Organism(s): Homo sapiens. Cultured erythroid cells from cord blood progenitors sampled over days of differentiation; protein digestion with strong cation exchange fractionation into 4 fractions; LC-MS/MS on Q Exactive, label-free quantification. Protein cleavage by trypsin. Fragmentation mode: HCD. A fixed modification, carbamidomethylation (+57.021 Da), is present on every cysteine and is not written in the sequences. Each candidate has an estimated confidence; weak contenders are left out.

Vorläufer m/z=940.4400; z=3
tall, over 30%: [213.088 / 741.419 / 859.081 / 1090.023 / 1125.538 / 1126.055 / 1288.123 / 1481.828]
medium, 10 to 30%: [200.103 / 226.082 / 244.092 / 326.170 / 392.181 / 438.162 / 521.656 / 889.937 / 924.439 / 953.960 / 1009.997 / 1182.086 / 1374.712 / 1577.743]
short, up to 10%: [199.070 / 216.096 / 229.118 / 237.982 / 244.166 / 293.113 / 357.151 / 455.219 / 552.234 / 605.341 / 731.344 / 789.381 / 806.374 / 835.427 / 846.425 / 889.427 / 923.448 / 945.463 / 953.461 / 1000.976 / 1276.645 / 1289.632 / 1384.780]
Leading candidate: ENPDLACLQSIIFDEERSPEEQAK selected as M+1 [85%]
PTMs: only the fixed ones
Theoretical neutral mass: 2817.3127 Da
Explained intensity: 43%
Order not shown by the fragments: E1-N2, P3-D4, S10-I11, I12-K24
Fragment assignments: 1577.743 -> y(13), 789.381 -> y(13)++, 889.427 -> y(15)++, 953.461 -> y(16)++, 1009.997 -> y(17)++, 1090.023 -> y(18)++, 1125.538 -> y(19)++, 1182.086 -> y(20)++, 1288.123 -> y(22)++, 859.081 -> y(22)+++, 244.092 -> b(2), 226.082 -> b(2)-H2O, 438.162 -> b(4)-H2O, 552.234 -> b(5)-NH3, 216.096 -> a(2), 326.170 -> internal-PDL, 953.960 -> y(16)++ iso1